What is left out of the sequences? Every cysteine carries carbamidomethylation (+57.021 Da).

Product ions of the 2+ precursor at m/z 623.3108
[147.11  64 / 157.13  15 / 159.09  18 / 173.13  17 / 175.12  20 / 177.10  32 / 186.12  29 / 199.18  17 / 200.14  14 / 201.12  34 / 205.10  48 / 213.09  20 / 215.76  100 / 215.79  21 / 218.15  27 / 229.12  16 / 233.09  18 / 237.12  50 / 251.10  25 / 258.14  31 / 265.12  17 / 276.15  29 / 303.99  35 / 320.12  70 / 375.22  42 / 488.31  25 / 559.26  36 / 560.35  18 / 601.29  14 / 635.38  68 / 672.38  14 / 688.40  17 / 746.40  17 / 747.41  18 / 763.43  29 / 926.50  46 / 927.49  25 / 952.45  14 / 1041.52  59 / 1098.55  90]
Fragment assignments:
ion	m/z
y1	147.11
y2	276.15
y3	375.22
y4	488.31
y5	635.38
y6	763.43
y7	926.50
y8	1041.52
y9	1098.55
b2	205.10
b3	320.12
y2-H2O	258.14
y6-NH3	746.40
b8-H2O	952.45
a2	177.10
internal VE-CO	201.12
internal VE	229.12
Proposed sequence: FGDYQFLVEK 0.99
Chemical formula: C60H84N12O17 | Calculated mass: 1244.6077 Da | Mass error: -0.6 ppm | Explained intensity: 55% | Protein match: TRAF-interacting protein with FHA domain-containing protein A (TIFA, A2VDM0) | Position in protein: 120-129 | Order not fixed by the main ion series: none

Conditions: organism=Bos taurus. Sample conditions: material: testes parenchyma. Proteolytic enzyme: trypsin. Spectra were acquired by HCD fragmentation; the instrument was Q Exactive.